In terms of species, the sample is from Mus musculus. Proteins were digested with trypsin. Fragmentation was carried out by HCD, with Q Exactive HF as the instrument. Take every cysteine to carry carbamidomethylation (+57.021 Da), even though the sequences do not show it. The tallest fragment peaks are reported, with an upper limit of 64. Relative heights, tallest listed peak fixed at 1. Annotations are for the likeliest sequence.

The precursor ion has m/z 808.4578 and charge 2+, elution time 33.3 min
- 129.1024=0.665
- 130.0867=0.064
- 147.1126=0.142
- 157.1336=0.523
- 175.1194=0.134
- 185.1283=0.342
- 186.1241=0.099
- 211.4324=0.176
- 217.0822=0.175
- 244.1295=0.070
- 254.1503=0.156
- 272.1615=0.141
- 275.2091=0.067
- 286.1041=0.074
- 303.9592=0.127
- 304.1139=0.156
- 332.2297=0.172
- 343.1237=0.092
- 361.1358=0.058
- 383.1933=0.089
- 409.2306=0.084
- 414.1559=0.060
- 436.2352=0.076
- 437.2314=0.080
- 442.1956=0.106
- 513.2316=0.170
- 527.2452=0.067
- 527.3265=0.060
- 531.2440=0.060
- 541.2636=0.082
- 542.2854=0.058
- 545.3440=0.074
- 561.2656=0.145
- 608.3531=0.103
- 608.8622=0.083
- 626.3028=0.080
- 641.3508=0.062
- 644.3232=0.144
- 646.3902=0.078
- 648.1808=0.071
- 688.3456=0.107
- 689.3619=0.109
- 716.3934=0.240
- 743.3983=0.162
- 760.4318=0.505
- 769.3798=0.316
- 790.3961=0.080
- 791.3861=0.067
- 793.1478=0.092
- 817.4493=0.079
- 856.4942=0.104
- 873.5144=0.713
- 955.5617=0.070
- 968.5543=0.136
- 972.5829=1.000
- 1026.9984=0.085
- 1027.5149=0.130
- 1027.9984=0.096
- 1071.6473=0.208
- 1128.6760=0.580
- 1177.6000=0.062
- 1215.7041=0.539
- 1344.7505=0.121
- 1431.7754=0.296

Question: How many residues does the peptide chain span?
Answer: 16 residues.

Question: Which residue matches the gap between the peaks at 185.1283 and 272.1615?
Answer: A difference of 87.0332 is observed; it matches serine (S), residue mass 87.0320.

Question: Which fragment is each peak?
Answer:
y1: 147.1126
y2: 275.2091
y3: 332.2297
y5: 545.3440
y6: 646.3902
y7: 760.4318
y8: 873.5144
y9: 972.5829
y10: 1071.6473
y11: 1128.6760
y12: 1215.7041
y12++: 608.3531
y13: 1344.7505
y14: 1431.7754
y14++: 716.3934
b2: 185.1283
b3: 272.1615
b7: 644.3232
b8: 743.3983
y1-H2O: 129.1024
y1-NH3: 130.0867
y9-NH3: 955.5617
y10-H2O++: 527.3265
b3-H2O: 254.1503
b4-H2O: 383.1933
b6-H2O: 527.2452
a2: 157.1336
internal GK: 186.1241
internal SE: 217.0822
internal SGV: 244.1295
internal SES-H2O: 286.1041
internal SES: 304.1139
internal SESG: 361.1358

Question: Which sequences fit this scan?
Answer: AISESGVVINTNVGKK (confident)

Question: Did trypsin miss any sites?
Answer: 1, on the C-terminal side of K15.